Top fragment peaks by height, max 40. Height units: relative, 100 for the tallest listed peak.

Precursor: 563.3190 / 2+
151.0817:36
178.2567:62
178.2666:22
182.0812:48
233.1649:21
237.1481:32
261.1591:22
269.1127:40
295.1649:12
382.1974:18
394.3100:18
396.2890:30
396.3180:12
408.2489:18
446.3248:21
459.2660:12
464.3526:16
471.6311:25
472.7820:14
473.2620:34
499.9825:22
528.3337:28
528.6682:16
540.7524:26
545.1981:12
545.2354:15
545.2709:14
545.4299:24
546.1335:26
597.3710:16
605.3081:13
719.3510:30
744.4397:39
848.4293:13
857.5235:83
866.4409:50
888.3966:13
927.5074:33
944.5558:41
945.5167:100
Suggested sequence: DLLRVFLSY
Certainty: 0.99
Modified residues: none
Chemical formula: C54H84N12O14
Precursor error: +0.4 ppm
Explained intensity: 27%
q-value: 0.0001
From protein: DmX-like protein 2 (DMXL2, Q8TDJ6)
Protein positions: 2153-2161
Order taken from the database: D1-V5
Fragment assignments: 182.0812 -> y1; 269.1127 -> y2; 382.1974 -> y3; 472.7820 -> b8++; 597.3710 -> b5; 744.4397 -> b6; 857.5235 -> b7; 944.5558 -> b8

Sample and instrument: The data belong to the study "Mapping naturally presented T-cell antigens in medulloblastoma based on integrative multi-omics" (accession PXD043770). Derived from Homo sapiens. The analysis was done without digesting the sample with a protease. Tandem mass spectra were obtained on Orbitrap Fusion Lumos by means of CID fragmentation.